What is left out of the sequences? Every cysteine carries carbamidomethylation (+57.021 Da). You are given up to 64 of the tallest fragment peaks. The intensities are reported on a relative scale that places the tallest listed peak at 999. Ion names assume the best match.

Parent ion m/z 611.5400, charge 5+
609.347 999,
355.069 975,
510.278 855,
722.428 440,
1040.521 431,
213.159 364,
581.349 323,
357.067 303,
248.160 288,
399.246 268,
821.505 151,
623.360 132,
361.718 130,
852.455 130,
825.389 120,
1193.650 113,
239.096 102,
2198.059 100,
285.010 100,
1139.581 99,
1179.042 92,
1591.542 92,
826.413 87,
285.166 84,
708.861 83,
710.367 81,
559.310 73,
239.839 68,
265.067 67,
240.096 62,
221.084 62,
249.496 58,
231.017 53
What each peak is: y2 +TK 248.16; y6 710.37; y7 +D 825.39; y9 +SK 1040.52; y10 +V 1139.58; b3 +GRA 285.17; b5 +PQ 510.28; b6 +V 609.35; b7 +L 722.43; b7++ 361.72; b8 +V 821.51; a6 581.35; internal VL 213.16
Peptide call: GRAPQVLVLAPTRELANQVSKDFSDITK [probable, 90%]
Mods: none
Chemical formula: C134H225N39O42
Theoretical neutral mass: 3052.6669 Da
Bond coverage: 10 of 27
Protein: Nucleolar RNA helicase 2 (DDX21, Q9NR30)
Position in protein: 258-285
Protein's organism: Homo sapiens

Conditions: Sample from Homo sapiens. Recorded for this sample: material: cultured cells; fraction: HILIC fraction 14. Cleavage enzyme: trypsin. Fragmentation method: HCD.